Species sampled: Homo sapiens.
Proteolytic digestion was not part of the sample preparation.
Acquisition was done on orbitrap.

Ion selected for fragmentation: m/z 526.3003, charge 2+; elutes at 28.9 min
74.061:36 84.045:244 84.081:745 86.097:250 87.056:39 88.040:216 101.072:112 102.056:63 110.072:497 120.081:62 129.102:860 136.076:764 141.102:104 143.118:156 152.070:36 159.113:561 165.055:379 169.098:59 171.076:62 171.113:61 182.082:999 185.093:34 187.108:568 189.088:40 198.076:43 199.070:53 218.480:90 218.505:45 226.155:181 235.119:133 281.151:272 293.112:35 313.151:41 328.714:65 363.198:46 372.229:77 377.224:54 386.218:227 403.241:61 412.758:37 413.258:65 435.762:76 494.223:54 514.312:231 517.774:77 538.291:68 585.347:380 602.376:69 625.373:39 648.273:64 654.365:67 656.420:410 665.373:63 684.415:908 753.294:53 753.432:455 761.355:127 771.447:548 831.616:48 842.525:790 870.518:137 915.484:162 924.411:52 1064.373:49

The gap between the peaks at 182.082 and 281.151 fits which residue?
The observed gap, 99.069, agrees with the residue mass of valine (V), 99.068.

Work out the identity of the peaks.
74.061: imm(T)
84.045: imm(Q-NH3)
84.081: imm(K-NH3)
101.072: imm(Q)
136.076: imm(Y)
182.082: y1+
281.151: y2+
377.224: b7-H2O++
386.218: b3+
435.762: b8++
514.312: b4+
538.291: y5+
585.347: b5+
656.420: a6+
684.415: b6+
753.432: b7-H2O+
771.447: b7+
842.525: a8+
870.518: b8+

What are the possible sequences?
RTQKAVSVY, 99%

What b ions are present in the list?
b3, b4, b5, b6, b7 and b8.

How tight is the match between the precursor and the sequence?
+3.7 ppm, based on a calculated m/z of 526.2984.